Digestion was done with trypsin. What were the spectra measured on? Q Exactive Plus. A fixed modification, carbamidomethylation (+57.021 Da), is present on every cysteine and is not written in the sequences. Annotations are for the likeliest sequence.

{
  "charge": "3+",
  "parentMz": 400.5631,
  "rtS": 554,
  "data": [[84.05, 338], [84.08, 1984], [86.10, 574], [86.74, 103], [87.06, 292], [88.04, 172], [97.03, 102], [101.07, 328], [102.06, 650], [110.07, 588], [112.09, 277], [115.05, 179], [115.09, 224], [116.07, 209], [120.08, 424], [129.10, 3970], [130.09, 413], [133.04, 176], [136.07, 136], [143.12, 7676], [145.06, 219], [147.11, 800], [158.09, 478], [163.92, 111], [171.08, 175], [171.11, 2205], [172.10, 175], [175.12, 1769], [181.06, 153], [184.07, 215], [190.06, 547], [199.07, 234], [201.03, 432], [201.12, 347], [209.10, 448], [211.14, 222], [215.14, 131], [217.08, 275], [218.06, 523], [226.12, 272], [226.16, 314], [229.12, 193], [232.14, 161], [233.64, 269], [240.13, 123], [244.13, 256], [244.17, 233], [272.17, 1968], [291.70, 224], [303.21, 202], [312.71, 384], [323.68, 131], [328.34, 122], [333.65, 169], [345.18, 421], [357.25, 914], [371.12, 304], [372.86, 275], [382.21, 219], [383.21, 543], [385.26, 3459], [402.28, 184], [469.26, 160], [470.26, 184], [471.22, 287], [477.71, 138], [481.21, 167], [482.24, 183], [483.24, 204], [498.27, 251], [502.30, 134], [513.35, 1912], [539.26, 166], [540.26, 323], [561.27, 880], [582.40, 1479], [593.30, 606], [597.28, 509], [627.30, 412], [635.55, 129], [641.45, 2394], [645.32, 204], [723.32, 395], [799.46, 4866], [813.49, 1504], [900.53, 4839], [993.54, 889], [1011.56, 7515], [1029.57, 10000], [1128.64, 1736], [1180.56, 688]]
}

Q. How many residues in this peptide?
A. Residue count: 11.

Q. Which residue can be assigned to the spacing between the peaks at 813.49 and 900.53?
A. With a residue mass of 87.03, serine (S) matches the gap of 87.04.

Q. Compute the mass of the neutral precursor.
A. Result 1198.667 Da; calc: (m/z − 1.00728) × 3.

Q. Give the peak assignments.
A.
- 175.12: y1
- 385.26: y3
- 513.35: y4
- 641.45: y5
- 813.49: y7
- 900.53: y8
- 1029.57: y9
- 1128.64: y10
- 171.11: b2
- 158.09: y1-17
- 312.71: y5-17^2
- 1011.56: y9-18
- 143.12: a2
- 145.06: internal SG
- 199.07: internal ES-18
- 201.12: internal VE-28
- 211.14: internal PL
- 217.08: internal ES
- 226.16: internal KP
- 229.12: internal VE
- 244.13: internal DK
- 84.05: imm E-18
- 84.08: imm K-17
- 86.10: imm L/I
- 88.04: imm D
- 102.06: imm E
- 112.09: imm R-17

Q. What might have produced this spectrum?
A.
1. AVESGDKKPLR (prob. 0.99)